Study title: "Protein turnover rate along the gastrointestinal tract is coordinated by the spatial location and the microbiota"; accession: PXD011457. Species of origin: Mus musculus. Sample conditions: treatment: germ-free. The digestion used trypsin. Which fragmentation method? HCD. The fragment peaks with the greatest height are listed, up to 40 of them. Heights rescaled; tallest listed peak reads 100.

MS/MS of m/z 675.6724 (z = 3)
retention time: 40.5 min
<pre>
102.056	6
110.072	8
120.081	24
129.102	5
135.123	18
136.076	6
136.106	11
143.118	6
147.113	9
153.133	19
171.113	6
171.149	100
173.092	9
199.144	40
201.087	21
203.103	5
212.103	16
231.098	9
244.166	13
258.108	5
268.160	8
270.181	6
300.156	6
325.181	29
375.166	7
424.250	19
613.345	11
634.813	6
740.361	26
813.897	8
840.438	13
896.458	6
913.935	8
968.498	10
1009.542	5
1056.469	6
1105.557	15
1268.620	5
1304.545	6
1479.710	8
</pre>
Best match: VVAEFPNYHQTSEVVGDK(+6)
P(correct): 99%
Elemental formula: C84[13C]6H135N23O30
Calculated mass: 2023.9946 Da
Mass error: +0.4 ppm
Intensity explained: 85%
Backbone bonds with an ion: 12 of 17
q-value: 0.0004
Protein: Gastrotropin (Fabp6, P51162)
Protein positions: 91-108
Protein's organism: Mus musculus
Order not shown by the fragments: P6-N7, T11-V14
Peak annotations: a2 171.15; b2 199.14; y3 325.18; y13(2+) 740.36; immonium F 120.08; int AE 201.09; y1 153.13; y4 424.25; y1-H2O 135.12; int PN 212.10; y10 1105.56; y8 840.44; y1-NH3 136.11; y9 968.50; int AE-CO 173.09; immonium H 110.07; y14(2+) 813.90; y2 268.16; y16(2+) 913.94; y13 1479.71; int PNY 375.17; int VA-CO 143.12; int VAE 300.16; immonium E 102.06; int VA 171.11; b3 270.18; immonium Y 136.08; y11(2+) 634.81; y11 1268.62